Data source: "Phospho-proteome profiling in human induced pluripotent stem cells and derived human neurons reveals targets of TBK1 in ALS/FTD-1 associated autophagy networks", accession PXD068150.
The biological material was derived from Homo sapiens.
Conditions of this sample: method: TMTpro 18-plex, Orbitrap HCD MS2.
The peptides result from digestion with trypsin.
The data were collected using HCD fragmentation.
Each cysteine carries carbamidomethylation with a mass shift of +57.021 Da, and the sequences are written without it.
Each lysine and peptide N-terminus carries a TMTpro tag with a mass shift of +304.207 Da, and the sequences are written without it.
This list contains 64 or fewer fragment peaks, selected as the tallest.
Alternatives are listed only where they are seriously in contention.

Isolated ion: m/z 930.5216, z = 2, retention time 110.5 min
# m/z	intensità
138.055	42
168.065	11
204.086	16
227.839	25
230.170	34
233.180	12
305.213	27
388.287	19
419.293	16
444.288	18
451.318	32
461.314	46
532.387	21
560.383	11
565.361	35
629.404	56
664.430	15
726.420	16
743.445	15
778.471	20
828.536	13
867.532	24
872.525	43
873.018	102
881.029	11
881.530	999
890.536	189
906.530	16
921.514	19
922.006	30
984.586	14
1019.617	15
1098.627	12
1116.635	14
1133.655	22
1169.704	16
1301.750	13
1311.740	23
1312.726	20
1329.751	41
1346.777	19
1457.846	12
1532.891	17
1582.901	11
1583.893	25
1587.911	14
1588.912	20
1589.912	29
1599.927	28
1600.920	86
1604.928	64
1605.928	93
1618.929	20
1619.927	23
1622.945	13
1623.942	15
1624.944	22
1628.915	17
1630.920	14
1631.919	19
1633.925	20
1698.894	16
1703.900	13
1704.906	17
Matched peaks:
m/z 451.318: y1 +K
m/z 565.361: y2 +N
m/z 664.430: y3 +V
m/z 778.471: y4 +N
m/z 906.530: y5 +Q
m/z 1019.617: y6 +I
m/z 1133.655: y7 +N
m/z 461.314: b1 +R
m/z 560.383: b2 +V
m/z 1116.635: y7-NH3
m/z 1301.750: y9-H3PO4
m/z 629.404: b3-H3PO4
m/z 743.445: b4-H3PO4
m/z 984.586: b6-H3PO4
m/z 1098.627: b7-H3PO4
m/z 1311.740: b9-H3PO4
m/z 532.387: a2
m/z 881.530: p-H3PO4 2+
m/z 921.514: p-H2O 2+
m/z 922.006: p-NH3 2+
m/z 305.213: whole tag
Proposed peptides:
  RVS[Phospho]NIQNVNK [firm]
Modifications: phosphorylation on S3
Formula: C64[13C]14H137N20[15N]4O25P
Precursor mass error: +0.6 ppm
Bond coverage: 9 of 9
Protein match: Abnormal spindle-like microcephaly-associated protein (ASPM, Q8IZT6)
Precursor neutral mass: 1859.029 Da